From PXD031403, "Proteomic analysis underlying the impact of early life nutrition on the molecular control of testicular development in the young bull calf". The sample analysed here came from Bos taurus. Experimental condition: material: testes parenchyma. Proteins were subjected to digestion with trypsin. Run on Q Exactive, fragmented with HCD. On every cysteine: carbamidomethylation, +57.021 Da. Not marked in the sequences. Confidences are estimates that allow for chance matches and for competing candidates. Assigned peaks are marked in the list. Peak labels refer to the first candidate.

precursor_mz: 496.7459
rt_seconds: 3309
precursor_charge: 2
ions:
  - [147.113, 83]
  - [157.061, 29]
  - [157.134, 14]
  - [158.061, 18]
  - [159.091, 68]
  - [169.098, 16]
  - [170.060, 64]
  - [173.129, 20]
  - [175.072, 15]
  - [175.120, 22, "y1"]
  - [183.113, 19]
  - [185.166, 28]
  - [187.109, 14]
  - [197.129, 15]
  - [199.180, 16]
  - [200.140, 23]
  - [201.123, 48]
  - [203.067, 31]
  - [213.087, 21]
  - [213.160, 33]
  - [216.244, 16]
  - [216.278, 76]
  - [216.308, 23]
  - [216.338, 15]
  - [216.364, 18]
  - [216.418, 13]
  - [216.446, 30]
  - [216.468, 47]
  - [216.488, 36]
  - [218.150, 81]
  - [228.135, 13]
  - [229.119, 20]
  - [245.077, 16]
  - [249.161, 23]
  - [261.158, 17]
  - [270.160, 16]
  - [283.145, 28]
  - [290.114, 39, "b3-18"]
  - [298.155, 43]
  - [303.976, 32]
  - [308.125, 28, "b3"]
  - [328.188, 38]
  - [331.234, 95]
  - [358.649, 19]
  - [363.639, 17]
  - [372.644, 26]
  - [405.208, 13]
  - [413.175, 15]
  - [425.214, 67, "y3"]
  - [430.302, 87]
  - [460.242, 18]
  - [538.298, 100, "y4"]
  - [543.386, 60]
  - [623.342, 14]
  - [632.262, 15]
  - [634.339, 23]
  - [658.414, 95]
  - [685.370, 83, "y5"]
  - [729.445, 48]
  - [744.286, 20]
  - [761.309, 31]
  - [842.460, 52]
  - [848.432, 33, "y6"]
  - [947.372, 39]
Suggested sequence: GSYFLYSR (confident)
Elemental formula: C47H65N11O13
Calculated mass: 991.4763 Da
Error: +0.9 ppm
Backbone bonds with an ion: 5 of 7
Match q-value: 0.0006
Peptide ends: one end was not made by the enzyme